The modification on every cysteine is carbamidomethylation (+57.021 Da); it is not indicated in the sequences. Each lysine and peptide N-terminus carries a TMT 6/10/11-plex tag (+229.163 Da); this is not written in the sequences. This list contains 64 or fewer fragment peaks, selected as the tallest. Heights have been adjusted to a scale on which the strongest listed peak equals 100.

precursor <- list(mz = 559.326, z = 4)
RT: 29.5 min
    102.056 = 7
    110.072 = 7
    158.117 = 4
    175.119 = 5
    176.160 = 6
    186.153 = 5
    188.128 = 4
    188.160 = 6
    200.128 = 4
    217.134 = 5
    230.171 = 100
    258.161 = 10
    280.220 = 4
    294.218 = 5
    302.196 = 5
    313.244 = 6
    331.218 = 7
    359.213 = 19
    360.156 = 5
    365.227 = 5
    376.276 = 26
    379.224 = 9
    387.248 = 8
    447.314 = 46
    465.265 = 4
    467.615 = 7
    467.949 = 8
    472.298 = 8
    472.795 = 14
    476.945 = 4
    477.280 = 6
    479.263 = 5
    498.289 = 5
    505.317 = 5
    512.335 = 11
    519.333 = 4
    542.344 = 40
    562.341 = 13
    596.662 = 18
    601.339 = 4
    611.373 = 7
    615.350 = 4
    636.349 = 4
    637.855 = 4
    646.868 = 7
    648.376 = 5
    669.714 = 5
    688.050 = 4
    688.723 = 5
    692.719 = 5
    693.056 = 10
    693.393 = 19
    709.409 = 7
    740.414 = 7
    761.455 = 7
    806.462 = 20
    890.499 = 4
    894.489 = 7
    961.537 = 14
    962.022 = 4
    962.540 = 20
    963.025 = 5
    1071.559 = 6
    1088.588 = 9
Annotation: 102.056 E immonium | 230.171 tag ion | 258.161 b2(2+) | 331.218 a1 | 359.213 b1 | 360.156 int PFD | 376.276 y1 | 379.224 b4(2+) | 447.314 y2 | 476.945 b8(3+) | 477.280 b8(3+) 13C | 479.263 b6(2+) | 498.289 b2-NH3 | 562.341 y3 | 596.662 b11(3+) | 611.373 b3-NH3 | 709.409 y4 | 740.414 b4-NH3 | 806.462 y5 | 894.489 b11(2+) | 1071.559 b7
Proposed sequence: ERIEAQ[Deamidated]NKPFDAK
ID confidence: favoured
Lower-ranked matches: ERIEAQN[Deamidated]KPFDAK - outside chance
Observed mass: 2233.275 Da

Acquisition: Sample species: Mus musculus. Experimental condition: strain: C57BL/6 background; material: tibialis anterior muscle; health: mixed: healthy and Duchenne muscular dystrophy models; time: 16 weeks of age; multiplexed genotypes: wild type, mdx, mdx52 (3 mice each); fraction: IEF fraction 72. Proteins were digested with trypsin. Fragmentation was carried out by HCD, with Q Exactive as the instrument.